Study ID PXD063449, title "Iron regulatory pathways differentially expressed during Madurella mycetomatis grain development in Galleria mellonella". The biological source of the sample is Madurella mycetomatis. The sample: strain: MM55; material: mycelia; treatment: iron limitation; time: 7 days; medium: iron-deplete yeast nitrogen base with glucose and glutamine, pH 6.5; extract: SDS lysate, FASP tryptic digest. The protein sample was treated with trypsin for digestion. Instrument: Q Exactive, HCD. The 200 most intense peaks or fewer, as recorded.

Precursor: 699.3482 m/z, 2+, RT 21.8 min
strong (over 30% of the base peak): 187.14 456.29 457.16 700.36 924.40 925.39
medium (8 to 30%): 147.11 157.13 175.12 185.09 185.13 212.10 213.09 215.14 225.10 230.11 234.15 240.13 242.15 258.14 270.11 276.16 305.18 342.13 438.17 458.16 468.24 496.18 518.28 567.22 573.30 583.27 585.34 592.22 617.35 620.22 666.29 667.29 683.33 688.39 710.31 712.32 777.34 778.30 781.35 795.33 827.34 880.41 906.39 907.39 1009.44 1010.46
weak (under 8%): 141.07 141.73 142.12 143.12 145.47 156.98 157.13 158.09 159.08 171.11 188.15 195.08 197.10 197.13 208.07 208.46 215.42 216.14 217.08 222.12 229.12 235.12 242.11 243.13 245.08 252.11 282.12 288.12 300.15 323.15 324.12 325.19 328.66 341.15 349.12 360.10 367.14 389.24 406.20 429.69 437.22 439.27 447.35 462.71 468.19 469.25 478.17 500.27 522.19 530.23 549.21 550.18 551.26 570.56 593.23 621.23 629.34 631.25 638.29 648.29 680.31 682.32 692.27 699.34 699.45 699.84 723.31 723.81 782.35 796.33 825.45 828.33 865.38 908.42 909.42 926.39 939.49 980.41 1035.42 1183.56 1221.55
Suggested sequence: TLEDNHAVEIEK (0.99)
Chemical formula: C59H96N16O23; Calculated monoisotopic mass: 1396.6834 Da; Cleavages seen: 9 of 11; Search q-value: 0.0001; Taxon: Madurella mycetomatis; Observed mass: 1396.682 Da
Fragment annotation:
mz,ion
187.14,a2
215.14,b2
258.14,y2-H2O
147.11,y1
276.16,y2
781.35,b7
710.31,b6
880.41,b8
583.27,y10-H2O^2+
518.28,y4
438.17,internal DNHA
688.39,y6
617.35,y5
496.18,internal EDNH
782.35,b7 13C
1183.56,y10
389.24,y3
323.15,internal NHA
437.22,internal HAVE
500.27,y4-H2O
825.45,y7
939.49,y8
300.15,internal AVE
197.13,b2-H2O
188.15,a2 13C